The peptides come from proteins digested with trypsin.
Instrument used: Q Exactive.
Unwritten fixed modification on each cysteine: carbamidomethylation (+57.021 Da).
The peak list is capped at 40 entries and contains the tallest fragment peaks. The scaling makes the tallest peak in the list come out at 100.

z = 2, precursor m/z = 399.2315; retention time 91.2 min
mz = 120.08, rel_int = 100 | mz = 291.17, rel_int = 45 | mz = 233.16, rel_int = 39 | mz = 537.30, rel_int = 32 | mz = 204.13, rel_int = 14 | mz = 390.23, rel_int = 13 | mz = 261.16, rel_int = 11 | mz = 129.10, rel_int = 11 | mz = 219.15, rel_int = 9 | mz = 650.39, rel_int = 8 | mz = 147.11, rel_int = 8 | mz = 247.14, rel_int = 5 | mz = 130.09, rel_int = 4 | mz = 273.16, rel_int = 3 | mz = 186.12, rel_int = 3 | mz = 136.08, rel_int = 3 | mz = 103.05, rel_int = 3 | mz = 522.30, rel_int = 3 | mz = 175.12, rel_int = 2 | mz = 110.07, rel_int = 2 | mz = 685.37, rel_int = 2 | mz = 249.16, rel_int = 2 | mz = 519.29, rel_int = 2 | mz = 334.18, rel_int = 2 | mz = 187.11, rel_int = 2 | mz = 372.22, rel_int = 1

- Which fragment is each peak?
  y1 at 147.11; y2 at 204.13; y3 at 291.17; y4 at 390.23; y5 at 537.30; y6 at 650.39; b2 at 261.16; y1-H2O at 129.10; y1-NH3 at 130.09; y2-H2O at 186.12; y2-NH3 at 187.11; y3-H2O at 273.16; y4-H2O at 372.22; y5-H2O at 519.29; a2 at 233.16; internal FV-CO at 219.15; internal FV at 247.14; internal FVS at 334.18; F immonium at 120.08

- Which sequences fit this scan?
  FLFVSGK (secure)

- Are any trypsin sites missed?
  It has none.

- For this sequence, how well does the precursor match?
  Theory gives m/z 399.2314; the error is then +0.2 ppm.

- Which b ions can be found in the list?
  b2.

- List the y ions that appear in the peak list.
  y1, y2, y3, y4, y5 and y6.